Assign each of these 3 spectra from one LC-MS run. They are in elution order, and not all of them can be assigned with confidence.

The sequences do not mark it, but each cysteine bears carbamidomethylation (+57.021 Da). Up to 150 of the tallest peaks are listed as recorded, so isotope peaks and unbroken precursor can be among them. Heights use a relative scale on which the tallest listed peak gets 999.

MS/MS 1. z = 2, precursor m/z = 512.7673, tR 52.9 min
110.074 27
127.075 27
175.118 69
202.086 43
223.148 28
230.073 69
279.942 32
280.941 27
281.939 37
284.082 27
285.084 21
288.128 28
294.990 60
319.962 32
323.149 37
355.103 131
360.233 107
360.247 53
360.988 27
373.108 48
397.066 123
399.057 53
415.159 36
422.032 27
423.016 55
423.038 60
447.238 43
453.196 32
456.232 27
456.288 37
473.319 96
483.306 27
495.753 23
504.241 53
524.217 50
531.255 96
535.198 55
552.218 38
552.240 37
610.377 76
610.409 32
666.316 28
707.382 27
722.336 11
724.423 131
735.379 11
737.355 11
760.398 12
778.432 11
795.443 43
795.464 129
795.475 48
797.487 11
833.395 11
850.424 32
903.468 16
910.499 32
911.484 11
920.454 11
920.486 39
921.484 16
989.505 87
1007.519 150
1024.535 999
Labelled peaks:
110.074,H immonium
175.118,y1
202.086,a2
230.073,b2
284.082,b3-NH3
323.149,int ANH
360.233,y3
415.159,b4
447.238,y8-NH3^2
456.288,y4-NH3
473.319,y4
535.198,b5-NH3
552.218,b5
610.377,y5
707.382,y6-NH3
722.336,b7
724.423,y6
778.432,y7-NH3
795.464,y7
833.395,b8-NH3
850.424,b8
910.499,y8
1024.535,precursor
Hits: {"NDANHIGKR": "99%"}
Precursor mass error: -0.9 ppm
Share of listed intensity explained: 55%
Protein: Small ribosomal subunit protein bS1 (rpsA, P56008)

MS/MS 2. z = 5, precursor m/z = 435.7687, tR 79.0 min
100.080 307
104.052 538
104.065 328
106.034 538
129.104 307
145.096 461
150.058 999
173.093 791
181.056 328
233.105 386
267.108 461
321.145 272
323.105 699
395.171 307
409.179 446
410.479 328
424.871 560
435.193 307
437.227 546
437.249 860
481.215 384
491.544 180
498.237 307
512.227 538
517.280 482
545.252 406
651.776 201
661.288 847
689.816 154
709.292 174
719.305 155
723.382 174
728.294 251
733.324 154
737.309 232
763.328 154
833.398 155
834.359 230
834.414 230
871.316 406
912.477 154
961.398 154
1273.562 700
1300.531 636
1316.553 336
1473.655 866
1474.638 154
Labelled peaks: none
Hits: none found

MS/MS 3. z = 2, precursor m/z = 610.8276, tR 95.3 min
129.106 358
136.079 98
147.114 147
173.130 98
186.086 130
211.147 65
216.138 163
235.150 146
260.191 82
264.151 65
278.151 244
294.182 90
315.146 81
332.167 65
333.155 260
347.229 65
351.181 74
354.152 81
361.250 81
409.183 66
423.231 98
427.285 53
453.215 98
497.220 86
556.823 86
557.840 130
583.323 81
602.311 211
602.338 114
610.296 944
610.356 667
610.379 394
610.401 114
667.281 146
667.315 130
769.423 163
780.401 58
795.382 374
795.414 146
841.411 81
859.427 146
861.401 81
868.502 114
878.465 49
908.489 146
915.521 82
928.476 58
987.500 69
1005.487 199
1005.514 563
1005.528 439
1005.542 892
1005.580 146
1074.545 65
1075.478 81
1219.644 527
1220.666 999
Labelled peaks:
147.114,y1
216.138,b2
423.231,y3
602.311,precursor-NH3^2
667.281,y5
795.382,y6
908.489,y7
928.476,b8-NH3
987.500,y8-H2O
1005.528,y8
1074.545,b9
1220.666,precursor
Hits: {"SKPLKEDFEK": "98%"}
Precursor mass error: -3.4 ppm
Share of listed intensity explained: 26%
Protein: Sensor histidine kinase ArsS (arsS, O24972)

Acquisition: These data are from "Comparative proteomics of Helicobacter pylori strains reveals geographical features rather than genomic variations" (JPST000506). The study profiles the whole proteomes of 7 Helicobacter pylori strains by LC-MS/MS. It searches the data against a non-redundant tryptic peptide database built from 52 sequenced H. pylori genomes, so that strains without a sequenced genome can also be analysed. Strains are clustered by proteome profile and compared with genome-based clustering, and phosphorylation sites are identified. Peptides were produced with trypsin as the protease.